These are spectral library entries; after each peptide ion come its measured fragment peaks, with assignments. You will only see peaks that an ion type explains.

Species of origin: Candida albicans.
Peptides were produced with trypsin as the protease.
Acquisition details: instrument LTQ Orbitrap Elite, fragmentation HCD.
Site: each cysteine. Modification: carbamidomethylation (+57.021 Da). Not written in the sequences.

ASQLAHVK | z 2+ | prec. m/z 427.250
m/z:101.07, intensity:100, assignment:immonium Q
m/z:110.07, intensity:83, assignment:immonium H
m/z:129.10, intensity:56, assignment:y1-H2O
m/z:130.09, intensity:31, assignment:y1-NH3
m/z:131.08, intensity:67, assignment:a2
m/z:141.07, intensity:16, assignment:b2-H2O
m/z:147.11, intensity:50, assignment:y1
m/z:159.08, intensity:40, assignment:b2
m/z:228.17, intensity:6, assignment:y2-H2O
m/z:246.18, intensity:40, assignment:y2
m/z:269.13, intensity:21, assignment:b3-H2O
m/z:287.14, intensity:11, assignment:b3
m/z:308.17, intensity:26, assignment:int(AHV)
m/z:322.19, intensity:49, assignment:int(LAH)
m/z:329.18, intensity:7, assignment:int(SQL)
m/z:339.70, intensity:46, assignment:y6-NH3++
m/z:383.24, intensity:42, assignment:y3
m/z:391.73, intensity:12, assignment:y7++
m/z:421.26, intensity:19, assignment:int(LAHV)
m/z:450.25, intensity:8, assignment:int(QLAH)
m/z:454.28, intensity:76, assignment:y4
m/z:567.36, intensity:80, assignment:y5
m/z:608.32, intensity:7, assignment:b6
m/z:678.40, intensity:45, assignment:y6-NH3
m/z:695.42, intensity:25, assignment:y6
m/z:782.46, intensity:19, assignment:y7
Assignment confidence: firm

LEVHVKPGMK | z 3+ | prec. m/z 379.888
m/z:102.06, intensity:12, assignment:immonium E
m/z:104.05, intensity:6, assignment:immonium M
m/z:110.07, intensity:67, assignment:immonium H
m/z:129.10, intensity:85, assignment:y1-H2O
m/z:130.09, intensity:58, assignment:y1-NH3
m/z:147.11, intensity:100, assignment:y1
m/z:215.14, intensity:27, assignment:a2
m/z:243.14, intensity:10, assignment:b2
m/z:335.18, intensity:9, assignment:y3
m/z:348.17, intensity:16, assignment:int(EVH-H2O)
m/z:366.18, intensity:17, assignment:int(EVH)
m/z:398.73, intensity:48, assignment:y7++
m/z:414.22, intensity:8, assignment:y4-H2O
m/z:432.23, intensity:56, assignment:y4
m/z:448.27, intensity:10, assignment:y8++
m/z:503.78, intensity:16, assignment:y9-H2O++
m/z:504.27, intensity:24, assignment:y9-NH3++
m/z:512.79, intensity:7, assignment:y9++
m/z:560.33, intensity:18, assignment:y5
m/z:659.40, intensity:18, assignment:y6
m/z:796.46, intensity:7, assignment:y7
Assignment confidence: firm